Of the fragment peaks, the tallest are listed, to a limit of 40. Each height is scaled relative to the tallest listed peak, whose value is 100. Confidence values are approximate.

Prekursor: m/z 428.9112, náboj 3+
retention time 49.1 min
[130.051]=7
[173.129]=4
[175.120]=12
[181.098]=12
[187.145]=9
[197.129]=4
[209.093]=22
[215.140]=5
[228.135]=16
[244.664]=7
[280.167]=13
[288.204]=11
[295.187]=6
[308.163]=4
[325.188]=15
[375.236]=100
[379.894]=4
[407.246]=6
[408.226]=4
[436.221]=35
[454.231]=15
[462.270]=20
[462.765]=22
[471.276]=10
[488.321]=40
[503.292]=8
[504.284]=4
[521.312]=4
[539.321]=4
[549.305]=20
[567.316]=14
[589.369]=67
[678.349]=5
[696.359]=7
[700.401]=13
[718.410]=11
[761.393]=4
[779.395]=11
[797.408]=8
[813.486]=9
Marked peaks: 175.12 -> y1 +R, 288.20 -> y2 +I, 375.24 -> y3 +S, 488.32 -> y4 +L, 244.66 -> y4++, 589.37 -> y5 +T, 295.19 -> y5++, 718.41 -> y6 +E, 454.23 -> b4, 567.32 -> b5 +L, 696.36 -> b6 +E, 797.41 -> b7 +T, 700.40 -> y6-H2O, 813.49 -> y7-H2O, 407.25 -> y7-H2O++, 471.28 -> y8-H2O++, 209.09 -> b2-H2O, 308.16 -> b3-H2O, 436.22 -> b4-H2O, 549.31 -> b5-H2O, 678.35 -> b6-H2O, 779.40 -> b7-H2O, 539.32 -> a5, 187.15 -> int. TL-CO, 197.13 -> int. PV, 215.14 -> int. TL, 228.14 -> int. VQ, 325.19 -> int. PVQ
Best candidate: EPVQLETLSIR - almost certain, 99%
Mods: none
Molecular formula: C56H97N15O19
Monoisotopic mass: 1283.7085 Da
Precursor error: +2.5 ppm
Bonds covered: 7 of 10
Taxon: Homo sapiens
Order taken from the database: E1-Q4

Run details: The sample comes from Homo sapiens. The digest was prepared with trypsin. Fragmentation method: HCD.